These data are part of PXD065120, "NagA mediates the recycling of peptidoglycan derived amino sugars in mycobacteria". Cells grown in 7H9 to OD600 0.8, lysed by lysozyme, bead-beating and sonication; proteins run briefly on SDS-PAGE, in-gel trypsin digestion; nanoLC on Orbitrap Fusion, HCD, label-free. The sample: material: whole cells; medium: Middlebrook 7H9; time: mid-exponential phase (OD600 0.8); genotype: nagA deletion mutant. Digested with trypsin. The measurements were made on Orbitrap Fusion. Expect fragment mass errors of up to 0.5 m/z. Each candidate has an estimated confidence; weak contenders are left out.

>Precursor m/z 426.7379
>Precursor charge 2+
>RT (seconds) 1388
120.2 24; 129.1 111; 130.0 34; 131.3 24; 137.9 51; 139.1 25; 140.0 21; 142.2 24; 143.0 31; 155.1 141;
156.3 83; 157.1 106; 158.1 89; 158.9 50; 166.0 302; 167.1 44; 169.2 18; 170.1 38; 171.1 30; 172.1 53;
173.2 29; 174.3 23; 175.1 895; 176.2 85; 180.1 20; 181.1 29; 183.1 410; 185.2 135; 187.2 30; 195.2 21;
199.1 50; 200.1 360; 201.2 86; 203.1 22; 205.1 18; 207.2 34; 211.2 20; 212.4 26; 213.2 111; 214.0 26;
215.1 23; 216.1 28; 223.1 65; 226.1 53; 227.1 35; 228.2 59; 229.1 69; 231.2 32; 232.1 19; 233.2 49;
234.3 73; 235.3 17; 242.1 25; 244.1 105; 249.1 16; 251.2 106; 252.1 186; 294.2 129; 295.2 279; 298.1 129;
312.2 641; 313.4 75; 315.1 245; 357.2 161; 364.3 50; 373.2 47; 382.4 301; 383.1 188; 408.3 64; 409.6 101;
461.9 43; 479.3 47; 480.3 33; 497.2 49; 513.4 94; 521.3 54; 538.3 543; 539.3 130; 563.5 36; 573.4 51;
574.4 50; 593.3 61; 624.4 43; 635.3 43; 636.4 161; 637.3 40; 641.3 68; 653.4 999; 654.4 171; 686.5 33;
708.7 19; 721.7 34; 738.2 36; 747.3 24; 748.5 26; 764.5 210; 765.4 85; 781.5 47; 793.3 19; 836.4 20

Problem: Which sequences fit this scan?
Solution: AQDLLHR [high, 99%]

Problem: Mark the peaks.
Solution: [(157.1, "y1-H2O"), (172.1, "a2"), (175.1, "y1"), (183.1, "b2-NH3"), (200.1, "b2"), (294.2, "y2-H2O"), (295.2, "y2-NH3"), (298.1, "b3-NH3"), (312.2, "y2"), (315.1, "b3"), (382.4, "y6-H2O^2"), (408.3, "y3-NH3"), (521.3, "y4-NH3"), (538.3, "y4"), (539.3, "y4 isotope"), (635.3, "y5-H2O"), (636.4, "y5-NH3"), (637.3, "y5-NH3 isotope"), (653.4, "y5"), (654.4, "y5 isotope"), (781.5, "y6")]

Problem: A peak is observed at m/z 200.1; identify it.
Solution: m/z 200.1: b2, the first 2 residues (AQ), charge 1+.

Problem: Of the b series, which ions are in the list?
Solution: b2 and b3.